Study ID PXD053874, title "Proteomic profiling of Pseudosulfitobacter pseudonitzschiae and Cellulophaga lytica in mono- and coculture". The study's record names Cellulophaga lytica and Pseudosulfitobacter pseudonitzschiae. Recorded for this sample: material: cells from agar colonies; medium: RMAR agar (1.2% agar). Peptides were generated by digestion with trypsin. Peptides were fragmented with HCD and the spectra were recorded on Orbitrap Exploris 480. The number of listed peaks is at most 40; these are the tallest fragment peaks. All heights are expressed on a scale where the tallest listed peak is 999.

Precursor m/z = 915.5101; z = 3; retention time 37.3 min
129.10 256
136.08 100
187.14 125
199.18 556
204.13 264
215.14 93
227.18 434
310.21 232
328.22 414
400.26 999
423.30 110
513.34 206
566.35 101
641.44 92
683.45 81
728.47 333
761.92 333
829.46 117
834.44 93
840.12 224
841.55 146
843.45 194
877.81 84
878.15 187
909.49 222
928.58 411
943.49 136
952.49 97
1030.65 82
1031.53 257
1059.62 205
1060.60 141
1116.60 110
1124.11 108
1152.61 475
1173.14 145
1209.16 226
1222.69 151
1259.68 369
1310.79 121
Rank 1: ILTLGGKPLHTFEDYMSISKLPVGK (0.99)
Molecular formula: C127H206N30O35S
Intensity explained: 94%
Cleavages seen: 17 of 24
Source protein: Ferritin Dps family protein (Celly_2509, F0RI45)
Residues: 71-95
Species: Cellulophaga lytica
Observed mass: 2743.508 Da
Stretches of unproven order: G6-K7, P8-H10, F12-D14, P22-V23, G24-K25
Interpreted peaks:
129.10 256 y1-H2O
136.08 100 imm Y
187.14 125 internal LT-CO
199.18 556 a2
204.13 264 y2
215.14 93 internal LT
227.18 434 b2
310.21 232 b3-H2O
328.22 414 b3
400.26 999 y4
423.30 110 b4-H2O
513.34 206 y5
566.35 101 b11++
641.44 92 y6
683.45 81 b7
728.47 333 y7
761.92 333 b14++
829.46 117 ?
834.44 93 b15-H2O++
840.12 224 y23+++
841.55 146 y8
843.45 194 b15++
877.81 84 y24+++
878.15 187 ?
909.49 222 p-H2O+++
928.58 411 y9
943.49 136 b17-H2O++
952.49 97 b17++
1030.65 82 b10
1031.53 257 y18++
1059.62 205 y10
1060.60 141 ?
1116.60 110 b20++
1124.11 108 y20++
1152.61 475 y21++
1173.14 145 b21++
1209.16 226 y22++
1222.69 151 y11
1259.68 369 y23++
1310.79 121 ?